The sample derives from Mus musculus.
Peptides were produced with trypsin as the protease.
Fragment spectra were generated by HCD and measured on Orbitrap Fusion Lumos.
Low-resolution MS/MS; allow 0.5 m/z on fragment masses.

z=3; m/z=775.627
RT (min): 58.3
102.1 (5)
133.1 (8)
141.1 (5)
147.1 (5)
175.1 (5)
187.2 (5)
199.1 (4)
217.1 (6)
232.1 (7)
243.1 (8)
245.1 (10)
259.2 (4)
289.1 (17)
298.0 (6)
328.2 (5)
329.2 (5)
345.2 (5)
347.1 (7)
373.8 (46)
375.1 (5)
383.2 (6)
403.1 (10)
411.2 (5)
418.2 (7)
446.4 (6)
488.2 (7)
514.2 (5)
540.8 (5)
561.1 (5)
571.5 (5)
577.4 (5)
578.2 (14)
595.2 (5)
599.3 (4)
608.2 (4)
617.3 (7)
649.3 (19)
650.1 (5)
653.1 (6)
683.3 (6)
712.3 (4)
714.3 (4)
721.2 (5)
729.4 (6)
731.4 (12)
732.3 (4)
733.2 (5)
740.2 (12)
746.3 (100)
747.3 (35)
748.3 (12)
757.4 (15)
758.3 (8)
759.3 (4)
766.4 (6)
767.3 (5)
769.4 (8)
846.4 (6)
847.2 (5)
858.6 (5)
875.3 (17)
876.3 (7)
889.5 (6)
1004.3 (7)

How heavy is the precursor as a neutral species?
Neutral mass = 3 × (m/z − 1.00728) = 2323.859 Da.

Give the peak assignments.
175.1  y1
232.1  y2
243.1  b2
289.1  y3
373.8  y7 2+
403.1  b3
418.2  y4
578.2  y5
617.3  b5
649.3  y6
650.1  y6 isotope
731.4  b6 or y13-H2O 2+
740.2  y13 2+
746.3  y7
747.3  y7 isotope
846.4  b7
875.3  y8
876.3  y8 isotope

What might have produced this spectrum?
LEC(+57.02)VDNDEC(+57.02)ADEEPAC(+57.02)EGGR (99%)

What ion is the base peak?
That's y7 at m/z 746.3, in other words the last 7 residues (PACEGGR), charge 1+.

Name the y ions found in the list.
y1, y2, y3, y4, y5, y6, y7, y8 and y13.

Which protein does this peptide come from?
Latent-transforming growth factor beta-binding protein 4 (Ltbp4, Q8K4G1), residues 1334 to 1353.